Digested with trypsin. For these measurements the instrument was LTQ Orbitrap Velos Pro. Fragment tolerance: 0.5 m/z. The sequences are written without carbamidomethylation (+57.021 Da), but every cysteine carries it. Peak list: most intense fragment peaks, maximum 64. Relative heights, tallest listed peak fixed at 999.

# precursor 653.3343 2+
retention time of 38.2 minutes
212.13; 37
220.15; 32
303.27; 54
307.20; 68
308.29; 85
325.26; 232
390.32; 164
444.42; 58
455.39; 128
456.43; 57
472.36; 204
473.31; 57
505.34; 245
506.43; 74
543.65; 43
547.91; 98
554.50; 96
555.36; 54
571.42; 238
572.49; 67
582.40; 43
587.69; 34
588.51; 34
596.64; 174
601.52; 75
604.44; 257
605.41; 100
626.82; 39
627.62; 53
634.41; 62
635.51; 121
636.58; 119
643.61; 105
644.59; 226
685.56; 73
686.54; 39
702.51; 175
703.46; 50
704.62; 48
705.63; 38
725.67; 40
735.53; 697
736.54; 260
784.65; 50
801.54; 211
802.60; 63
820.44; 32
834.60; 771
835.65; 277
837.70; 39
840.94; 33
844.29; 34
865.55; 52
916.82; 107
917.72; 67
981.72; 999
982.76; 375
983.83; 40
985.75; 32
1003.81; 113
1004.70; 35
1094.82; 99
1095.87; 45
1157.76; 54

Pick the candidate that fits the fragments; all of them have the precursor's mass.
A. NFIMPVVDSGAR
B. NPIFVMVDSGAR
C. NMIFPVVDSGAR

Option B, NPIFVMVDSGAR.

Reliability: very strong
Explained peaks: 212.13 b2, 303.27 y3, 308.29 b3-NH3, 325.26 b3, 390.32 y4, 444.42 a4, 455.39 b4-NH3, 472.36 b4, 473.31 b4 13C, 505.34 y5, 506.43 y5 13C, 547.91 y10++, 554.50 b5-NH3, 571.42 b5, 572.49 b5 13C, 596.64 y11++, 604.44 y6, 605.41 y6 13C, 644.59 precursor-H2O++, 685.56 b6-NH3, 686.54 b6-NH3 13C, 702.51 b6, 703.46 b6 13C, 735.53 y7, 736.54 y7 13C, 784.65 b7-NH3, 801.54 b7, 802.60 b7 13C, 834.60 y8, 835.65 y8 13C, 981.72 y9, 982.76 y9 13C, 985.75 b9-H2O, 1094.82 y10, 1095.87 y10 13C